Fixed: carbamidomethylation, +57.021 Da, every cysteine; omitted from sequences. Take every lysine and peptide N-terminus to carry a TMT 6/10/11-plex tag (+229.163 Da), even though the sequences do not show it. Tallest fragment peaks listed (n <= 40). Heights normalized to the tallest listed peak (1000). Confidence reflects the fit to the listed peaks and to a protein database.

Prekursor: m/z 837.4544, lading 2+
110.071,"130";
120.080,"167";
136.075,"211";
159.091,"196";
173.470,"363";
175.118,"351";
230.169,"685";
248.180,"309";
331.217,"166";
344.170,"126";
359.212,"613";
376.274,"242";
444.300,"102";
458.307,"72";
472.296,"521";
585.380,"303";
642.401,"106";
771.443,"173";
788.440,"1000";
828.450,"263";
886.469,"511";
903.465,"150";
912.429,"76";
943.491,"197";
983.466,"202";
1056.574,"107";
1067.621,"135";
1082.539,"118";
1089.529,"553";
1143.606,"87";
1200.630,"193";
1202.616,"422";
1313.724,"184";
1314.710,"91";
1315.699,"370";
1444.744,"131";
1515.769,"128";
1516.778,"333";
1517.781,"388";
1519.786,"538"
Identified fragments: y1 (175.118), y7 (788.440), y8 (903.465), y10 (1089.529), y11 (1202.616), y12 (1315.699), b1 (359.212), b2 (472.296), b3 (585.380), b4 (642.401), b5 (771.443), b6 (886.469), b7 (943.491), b8 (1056.574), b9 (1143.606), b10 (1200.630), y2-NH3 (344.170), a1 (331.217), a2 (444.300), parent-H2O++ (828.450), immonium W (159.091), whole tag (230.169)
Likeliest peptide: EIIGEDGISGLWR
How sure: 99%
Chemical formula: C72[13C]4H121N18[15N]O23 | Theoretical neutral mass: 1672.8987 Da | Neutral mass: 1672.894 Da | Order not shown by the fragments: L11-W12

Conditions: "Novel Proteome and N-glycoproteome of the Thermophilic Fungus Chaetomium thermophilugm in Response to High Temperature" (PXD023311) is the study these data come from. organism=Thermochaetoides thermophila. Conditions of this sample: strain: CGMCC 3.17990; material: mycelium; medium: CCM medium; time: 3 days growth; temperature: 30, 50 and 55 °C mixed in one TMT set; fraction: 17. Cleavage enzyme: trypsin. Instrument used: Q Exactive Plus. Fragmentation used: HCD.